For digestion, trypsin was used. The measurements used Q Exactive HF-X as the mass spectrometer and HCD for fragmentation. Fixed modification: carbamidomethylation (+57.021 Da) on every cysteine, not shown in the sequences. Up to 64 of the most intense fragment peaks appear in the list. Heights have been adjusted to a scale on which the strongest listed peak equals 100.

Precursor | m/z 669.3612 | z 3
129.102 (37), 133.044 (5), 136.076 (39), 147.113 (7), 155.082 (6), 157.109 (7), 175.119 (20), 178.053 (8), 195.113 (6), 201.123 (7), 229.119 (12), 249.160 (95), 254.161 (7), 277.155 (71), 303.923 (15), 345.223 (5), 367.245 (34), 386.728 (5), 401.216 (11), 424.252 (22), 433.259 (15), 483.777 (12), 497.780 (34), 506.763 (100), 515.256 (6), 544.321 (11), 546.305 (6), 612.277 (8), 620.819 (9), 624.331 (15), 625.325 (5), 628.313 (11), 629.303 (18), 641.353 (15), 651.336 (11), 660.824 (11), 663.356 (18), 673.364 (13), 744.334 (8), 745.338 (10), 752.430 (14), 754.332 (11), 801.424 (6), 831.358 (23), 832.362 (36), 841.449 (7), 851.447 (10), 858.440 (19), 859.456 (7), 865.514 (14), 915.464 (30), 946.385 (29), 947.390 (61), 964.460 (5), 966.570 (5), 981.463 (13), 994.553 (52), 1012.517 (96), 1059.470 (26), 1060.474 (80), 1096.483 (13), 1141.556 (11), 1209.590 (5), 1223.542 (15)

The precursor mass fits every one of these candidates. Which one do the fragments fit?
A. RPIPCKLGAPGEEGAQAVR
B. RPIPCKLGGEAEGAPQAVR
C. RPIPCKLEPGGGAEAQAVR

Best fit: C
Matched b and y ion counts: 10 for A, 9 for B and 20 for C.

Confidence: secure
What each peak is:
* 133.044 = imm. C(cam)
* 155.082 = int(PG)
* 157.109 = y1-H2O
* 175.119 = y1
* 254.161 = b2
* 345.223 = y3
* 367.245 = b3
* 401.216 = y8++
* 424.252 = b7-H2O++
* 433.259 = b7++
* 497.780 = b8++
* 506.763 = y11++
* 544.321 = y5
* 546.305 = b9++
* 624.331 = b5
* 628.313 = int(PCKLE)
* 663.356 = precursor-H2O+++
* 673.364 = y6
* 752.430 = b6
* 801.424 = y8
* 858.440 = y9
* 865.514 = b7
* 915.464 = y10
* 994.553 = b8
* 1012.517 = y11
* 1141.556 = y12